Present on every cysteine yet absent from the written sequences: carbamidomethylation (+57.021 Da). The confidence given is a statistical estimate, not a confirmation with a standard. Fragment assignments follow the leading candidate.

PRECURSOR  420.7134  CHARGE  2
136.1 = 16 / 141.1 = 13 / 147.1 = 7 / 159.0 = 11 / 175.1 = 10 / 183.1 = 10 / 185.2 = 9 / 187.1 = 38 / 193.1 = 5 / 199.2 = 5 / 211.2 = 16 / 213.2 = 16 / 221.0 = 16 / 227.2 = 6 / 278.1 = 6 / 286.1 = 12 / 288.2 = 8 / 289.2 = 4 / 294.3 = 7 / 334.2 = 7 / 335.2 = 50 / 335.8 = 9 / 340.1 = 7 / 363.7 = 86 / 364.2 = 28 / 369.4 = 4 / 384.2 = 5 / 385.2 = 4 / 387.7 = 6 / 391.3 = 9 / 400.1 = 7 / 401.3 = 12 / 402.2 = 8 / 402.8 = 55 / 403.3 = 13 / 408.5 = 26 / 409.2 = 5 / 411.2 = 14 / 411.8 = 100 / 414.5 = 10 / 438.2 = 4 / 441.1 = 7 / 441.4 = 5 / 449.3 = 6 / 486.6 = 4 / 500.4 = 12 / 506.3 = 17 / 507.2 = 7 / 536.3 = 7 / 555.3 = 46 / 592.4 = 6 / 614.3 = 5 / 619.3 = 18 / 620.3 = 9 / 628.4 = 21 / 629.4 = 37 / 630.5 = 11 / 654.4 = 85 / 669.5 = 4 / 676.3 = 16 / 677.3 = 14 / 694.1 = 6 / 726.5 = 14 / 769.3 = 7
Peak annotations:
y1 +K 147.1
y2 +F 294.3
y3 +F 441.1
y4 +N 555.3
y4(2+) 278.1
y5 +V 654.4
y6 +D 769.3
b2 +AD 187.1
b3 +V 286.1
b4 +N 400.1
b6-H2O 676.3
a2 159.0
p-H2O(2+) 411.8
Best hit: ADVNFFK
ID confidence: 0.99
Could also be: nothing close
Chemical formula: C40H57N9O11 | Theoretical neutral mass: 839.4178 Da | Precursor mass error: -6.5 ppm | Intensity explained: 33% | From protein: Immune mapped protein 2 N-terminal domain-containing protein (AB1Y20_010542, A0AB34JUJ7) | Protein positions: 193-199

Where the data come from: The sample was obtained from Prymnesium parvum. Experimental condition: strain: 12B1; material: lyophilized cell pellet; extract: tryptic peptides (urea/SDS lysate). Enzyme: trypsin. The fragmentation method was CID, and the measurements were made on Orbitrap Fusion. Fragment masses are of low resolution, good to about 0.5 m/z.